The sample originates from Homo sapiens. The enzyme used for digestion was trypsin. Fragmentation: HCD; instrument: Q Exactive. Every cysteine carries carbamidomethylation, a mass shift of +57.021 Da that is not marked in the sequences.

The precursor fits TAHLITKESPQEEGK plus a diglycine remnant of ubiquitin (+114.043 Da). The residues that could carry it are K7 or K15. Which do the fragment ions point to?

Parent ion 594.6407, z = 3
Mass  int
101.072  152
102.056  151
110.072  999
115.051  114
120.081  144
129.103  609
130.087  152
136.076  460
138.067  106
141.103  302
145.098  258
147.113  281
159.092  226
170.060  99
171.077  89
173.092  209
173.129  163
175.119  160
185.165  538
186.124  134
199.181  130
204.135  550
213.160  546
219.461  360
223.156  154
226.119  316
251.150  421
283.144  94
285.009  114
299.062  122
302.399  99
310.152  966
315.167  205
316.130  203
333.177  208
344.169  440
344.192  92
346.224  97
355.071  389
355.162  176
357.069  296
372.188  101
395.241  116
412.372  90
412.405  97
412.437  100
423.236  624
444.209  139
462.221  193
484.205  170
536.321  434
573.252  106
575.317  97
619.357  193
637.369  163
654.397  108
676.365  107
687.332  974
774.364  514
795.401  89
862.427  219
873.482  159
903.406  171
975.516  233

Localized to K7: TAHLITK(gg)ESPQEEGK. The observation of y2 at 204.135, y6 at 687.332 and y7 at 774.364 is consistent with K7 and inconsistent with K15.

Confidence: almost certain, 99%
Labelled peaks: Imm-Q at 101.07, Imm-E at 102.06, Imm-H at 110.07, y1-18 at 129.10, y1-17 at 130.09, a2 at 145.10, y1 at 147.11, b2 at 173.09, y2-18 at 186.12, y2 at 204.14, internal HL-28 at 223.16, internal PQ at 226.12, internal HL at 251.15, b3 at 310.15, y3-18 at 315.17, y3 at 333.18, y6^2 at 344.17, internal TK(gg) at 344.19, internal PQE at 355.16, internal K(gg)E at 372.19, a4 at 395.24, b4 at 423.24, y4-18 at 444.21, y4 at 462.22, internal PQEE at 484.21, b5 at 536.32, y5-17 at 573.25, b6-18 at 619.36, b6 at 637.37, y6 at 687.33, y7 at 774.36, y8 at 903.41